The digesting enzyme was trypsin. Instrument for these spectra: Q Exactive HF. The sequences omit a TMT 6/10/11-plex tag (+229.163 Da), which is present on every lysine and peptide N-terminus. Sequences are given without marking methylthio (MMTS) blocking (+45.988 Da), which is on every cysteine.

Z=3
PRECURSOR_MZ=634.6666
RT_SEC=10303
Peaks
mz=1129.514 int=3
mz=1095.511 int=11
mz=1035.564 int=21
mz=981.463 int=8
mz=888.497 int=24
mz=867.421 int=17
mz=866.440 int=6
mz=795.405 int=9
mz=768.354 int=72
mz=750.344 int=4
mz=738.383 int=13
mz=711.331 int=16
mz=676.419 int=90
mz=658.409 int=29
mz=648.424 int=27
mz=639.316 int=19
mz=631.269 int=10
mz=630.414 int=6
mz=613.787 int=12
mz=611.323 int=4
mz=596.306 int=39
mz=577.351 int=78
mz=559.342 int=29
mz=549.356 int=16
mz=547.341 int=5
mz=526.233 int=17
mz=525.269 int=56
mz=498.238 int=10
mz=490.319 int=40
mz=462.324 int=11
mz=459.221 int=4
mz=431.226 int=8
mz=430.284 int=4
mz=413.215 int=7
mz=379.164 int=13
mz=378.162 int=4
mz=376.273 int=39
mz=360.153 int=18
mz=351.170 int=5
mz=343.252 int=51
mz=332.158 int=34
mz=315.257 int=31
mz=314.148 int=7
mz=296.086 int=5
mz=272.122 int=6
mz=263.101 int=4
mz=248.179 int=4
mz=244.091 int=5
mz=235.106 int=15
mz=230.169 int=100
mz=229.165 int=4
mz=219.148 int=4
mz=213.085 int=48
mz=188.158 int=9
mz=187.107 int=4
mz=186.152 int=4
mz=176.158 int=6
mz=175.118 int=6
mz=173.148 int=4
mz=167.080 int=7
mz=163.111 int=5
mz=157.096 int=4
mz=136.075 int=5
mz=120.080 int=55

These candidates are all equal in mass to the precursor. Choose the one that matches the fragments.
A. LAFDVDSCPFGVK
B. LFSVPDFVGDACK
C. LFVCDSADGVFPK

LFSVPDFVGDACK, candidate B.

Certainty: 99%
Explained peaks: 120.080 = imm(F) | 157.096 = int. VG | 187.107 = int. SV | 213.085 = int. PD | 230.169 = tag ion | 235.106 = int. FS | 244.091 = int. GDA | 263.101 = int. DF | 272.122 = int. VGD | 315.257 = a1 | 343.252 = b1 | 360.153 = int. PDF | 376.273 = y1 | 431.226 = int. FSVP | 459.221 = int. VPDF | 462.324 = a2 | 490.319 = b2 | 525.269 = y2 | 549.356 = a3 | 559.342 = b3-H2O | 577.351 = b3 | 596.306 = y3 | 613.787 = y9^2+ | 631.269 = int. PDFVGD | 648.424 = a4 | 658.409 = b4-H2O | 676.419 = b4 | 711.331 = y4 | 750.344 = y5-H2O | 768.354 = y5 | 867.421 = y6 | 888.497 = b6 | 1035.564 = b7 | 1129.514 = y8